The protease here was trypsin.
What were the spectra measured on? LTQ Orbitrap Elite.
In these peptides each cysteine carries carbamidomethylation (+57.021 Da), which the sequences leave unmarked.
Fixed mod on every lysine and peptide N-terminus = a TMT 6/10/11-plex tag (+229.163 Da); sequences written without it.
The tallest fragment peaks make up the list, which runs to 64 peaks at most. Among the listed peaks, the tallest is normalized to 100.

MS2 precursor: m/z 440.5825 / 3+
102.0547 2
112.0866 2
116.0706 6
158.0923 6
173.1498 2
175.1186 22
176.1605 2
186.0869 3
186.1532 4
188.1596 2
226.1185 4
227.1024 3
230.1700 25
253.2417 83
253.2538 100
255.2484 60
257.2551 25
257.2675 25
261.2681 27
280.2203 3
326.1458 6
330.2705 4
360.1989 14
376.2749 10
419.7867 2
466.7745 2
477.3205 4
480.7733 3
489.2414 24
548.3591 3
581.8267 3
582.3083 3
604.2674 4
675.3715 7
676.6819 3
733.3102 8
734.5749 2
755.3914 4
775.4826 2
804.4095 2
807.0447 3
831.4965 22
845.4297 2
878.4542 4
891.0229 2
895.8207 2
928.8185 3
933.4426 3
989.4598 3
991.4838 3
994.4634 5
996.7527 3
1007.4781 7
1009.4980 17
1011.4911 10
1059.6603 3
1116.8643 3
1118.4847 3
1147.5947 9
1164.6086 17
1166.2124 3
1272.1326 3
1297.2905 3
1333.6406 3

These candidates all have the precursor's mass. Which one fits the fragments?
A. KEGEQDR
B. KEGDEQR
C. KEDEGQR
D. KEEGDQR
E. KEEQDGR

Candidate C.

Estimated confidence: secure, 99%
Ion assignments: 230.1700 cleaved tag, 489.2414 y4, 175.1186 y1, 831.4965 b3, 360.1989 y3, 733.3102 y6, 158.0923 y1-NH3, 604.2674 y5, 480.7733 b4²⁺, 102.0547 immonium E, 112.0866 immonium R-NH3